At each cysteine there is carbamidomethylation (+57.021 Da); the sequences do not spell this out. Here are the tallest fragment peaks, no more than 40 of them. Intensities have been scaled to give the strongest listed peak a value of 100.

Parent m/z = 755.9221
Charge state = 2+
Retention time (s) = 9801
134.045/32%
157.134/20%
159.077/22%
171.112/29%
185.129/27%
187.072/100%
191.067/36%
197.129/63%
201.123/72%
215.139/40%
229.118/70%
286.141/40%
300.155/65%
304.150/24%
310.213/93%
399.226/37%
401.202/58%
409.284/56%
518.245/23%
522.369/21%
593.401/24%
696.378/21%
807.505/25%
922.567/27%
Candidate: DALTPVLVLAVDLGD (high, 99%)
Elemental formula: C68H115N15O23; Error: +0.4 ppm; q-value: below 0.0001; Observed mass: 1509.830 Da; Stretches of unproven order: D1-A2, P5-L9, V11-D12
Fragment assignments: 134.05 -> y1+; 191.07 -> y2+; 304.15 -> y3+; 518.25 -> y5+; 187.07 -> b2+; 300.16 -> b3+; 401.20 -> b4+; 922.57 -> b9+; 286.14 -> y3-H2O+; 159.08 -> a2+; 157.13 -> int. AL-CO; 171.11 -> int. AV; 185.13 -> int. AL; 197.13 -> int. PV; 201.12 -> int. DL-CO; 215.14 -> int. LT; 229.12 -> int. DL; 310.21 -> int. PVL; 399.23 -> int. LAVD; 409.28 -> int. PVLV; 522.37 -> int. PVLVL; 593.40 -> int. PVLVLA

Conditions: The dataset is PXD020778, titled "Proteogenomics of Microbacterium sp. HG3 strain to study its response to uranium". Organism of origin: Microbacterium sp. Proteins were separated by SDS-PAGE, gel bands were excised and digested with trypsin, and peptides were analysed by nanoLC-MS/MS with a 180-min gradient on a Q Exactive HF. Sample details: strain: HG3. Enzyme used for proteolysis: trypsin. The data come from Q Exactive HF.